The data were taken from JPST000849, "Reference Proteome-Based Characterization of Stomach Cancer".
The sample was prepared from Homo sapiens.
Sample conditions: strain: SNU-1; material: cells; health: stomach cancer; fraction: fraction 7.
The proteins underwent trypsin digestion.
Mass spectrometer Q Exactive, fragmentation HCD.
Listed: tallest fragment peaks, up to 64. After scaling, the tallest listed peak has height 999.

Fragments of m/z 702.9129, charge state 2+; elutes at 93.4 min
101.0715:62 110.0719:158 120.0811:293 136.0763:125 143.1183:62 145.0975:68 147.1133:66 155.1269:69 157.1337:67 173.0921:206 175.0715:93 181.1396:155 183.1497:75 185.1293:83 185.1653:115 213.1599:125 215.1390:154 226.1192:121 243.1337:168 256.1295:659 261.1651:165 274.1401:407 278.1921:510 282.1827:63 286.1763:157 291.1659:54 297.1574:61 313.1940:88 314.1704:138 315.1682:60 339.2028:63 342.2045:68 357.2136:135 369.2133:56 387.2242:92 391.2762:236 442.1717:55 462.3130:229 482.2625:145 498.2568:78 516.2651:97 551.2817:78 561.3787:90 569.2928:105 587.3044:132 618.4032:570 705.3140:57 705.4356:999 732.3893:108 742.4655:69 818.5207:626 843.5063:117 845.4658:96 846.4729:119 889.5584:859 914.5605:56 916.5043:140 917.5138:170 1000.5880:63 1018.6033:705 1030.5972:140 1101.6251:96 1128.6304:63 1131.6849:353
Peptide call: SSVLEALSGVALPR(+6.02)
Certainty: 99%
PTMs: a heavy SILAC label on R14; Formula: C55[13C]6H107N17O20; Explained intensity: 72%; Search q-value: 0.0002; Neutral mass: 1403.811 Da; Order not fixed by the main ion series: none
Identified fragments: y1 at 181.1396 | y2 at 278.1921 | y3 at 391.2762 | y4 at 462.3130 | y5 at 561.3787 | y6 at 618.4032 | y7 at 705.4356 | y8 at 818.5207 | y9 at 889.5584 | y10 at 1018.6033 | y11 at 1131.6849 | b2 at 175.0715 | b3 at 274.1401 | b4 at 387.2242 | b5 at 516.2651 | b6 at 587.3044 | y2-NH3 at 261.1651 | y10-H2O at 1000.5880 | b3-H2O at 256.1295 | b4-H2O at 369.2133 | b5-H2O at 498.2568 | b6-H2O at 569.2928 | int(AL-CO) at 157.1337 | int(AL) at 185.1293 | int(VL-CO) at 185.1653 | int(VL) at 213.1599 | int(LE-CO) at 215.1390 | int(LE) at 243.1337 | int(ALP) at 282.1827 | int(LEA) at 314.1704 | int(SGVA) at 315.1682 | int(VLE) at 342.2045 | int(LSGV) at 357.2136